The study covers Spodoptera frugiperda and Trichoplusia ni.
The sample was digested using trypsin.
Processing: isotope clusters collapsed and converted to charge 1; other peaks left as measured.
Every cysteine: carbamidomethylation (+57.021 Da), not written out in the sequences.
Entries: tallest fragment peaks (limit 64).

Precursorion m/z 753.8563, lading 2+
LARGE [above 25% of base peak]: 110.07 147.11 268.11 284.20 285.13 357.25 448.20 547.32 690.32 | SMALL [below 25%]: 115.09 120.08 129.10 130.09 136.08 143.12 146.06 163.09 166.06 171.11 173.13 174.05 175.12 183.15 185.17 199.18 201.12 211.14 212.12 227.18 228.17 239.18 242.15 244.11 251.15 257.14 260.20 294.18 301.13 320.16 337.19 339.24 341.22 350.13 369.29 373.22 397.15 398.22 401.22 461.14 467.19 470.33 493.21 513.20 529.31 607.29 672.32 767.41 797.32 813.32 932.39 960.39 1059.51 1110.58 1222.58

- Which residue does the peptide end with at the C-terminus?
  K, that is, lysine.

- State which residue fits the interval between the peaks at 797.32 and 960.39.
  A difference of 163.07 is observed; it matches tyrosine (Y), residue mass 163.06.

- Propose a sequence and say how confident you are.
  1) FHYYEGYPLW(+3.99)K, probability 90%

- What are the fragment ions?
  H immonium 110.07; F immonium 120.08; y1-H2O+ 129.10; y1-NH3+ 130.09; Y immonium 136.08; y1+ 147.11; a2+ 257.14; b2+ 285.13; y2-NH3+ 320.16; y2+ 337.19; internal YEG 350.13; internal PLW(+3.99) 401.22; b3+ 448.20; internal YYEG 513.20; y4-H2O+ 529.31; y4+ 547.32; y6+ 767.41; b6+ 797.32; a7+ 932.39; b7+ 960.39; y8+ 1059.51; y9+ 1222.58